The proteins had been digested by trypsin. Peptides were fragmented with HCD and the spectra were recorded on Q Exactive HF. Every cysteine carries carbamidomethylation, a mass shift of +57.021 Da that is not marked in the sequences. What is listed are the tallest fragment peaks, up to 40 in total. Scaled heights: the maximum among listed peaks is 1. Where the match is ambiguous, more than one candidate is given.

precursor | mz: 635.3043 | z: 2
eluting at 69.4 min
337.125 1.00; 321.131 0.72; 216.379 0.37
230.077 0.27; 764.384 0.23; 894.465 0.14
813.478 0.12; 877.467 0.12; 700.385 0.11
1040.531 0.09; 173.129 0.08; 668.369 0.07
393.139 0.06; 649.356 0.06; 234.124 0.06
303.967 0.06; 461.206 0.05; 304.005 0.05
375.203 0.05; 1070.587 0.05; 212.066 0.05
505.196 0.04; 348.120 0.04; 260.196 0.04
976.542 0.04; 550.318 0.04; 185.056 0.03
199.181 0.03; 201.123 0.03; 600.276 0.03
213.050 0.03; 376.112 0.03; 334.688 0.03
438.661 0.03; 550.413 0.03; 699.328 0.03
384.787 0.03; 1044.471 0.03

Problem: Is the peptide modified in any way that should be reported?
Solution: Modified: yes (oxidation on M7).

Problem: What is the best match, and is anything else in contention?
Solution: DNYIDLM[Oxidation]ELK, 0.99

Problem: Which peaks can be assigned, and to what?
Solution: 212.066 is b2-H2O; 213.050 is b2-NH3; 230.077 is b2; 260.196 is y2; 376.112 is b3-NH3; 393.139 is b3; 505.196 is DLM[Oxidation]E internal; 649.356 is y5; 700.385 is y6-CH4SO; 764.384 is y6; 877.467 is y7; 1040.531 is y8

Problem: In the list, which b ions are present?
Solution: b2 and b3.

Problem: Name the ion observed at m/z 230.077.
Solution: What appears at m/z 230.077 is b2, namely the first 2 residues (DN), charge 1+.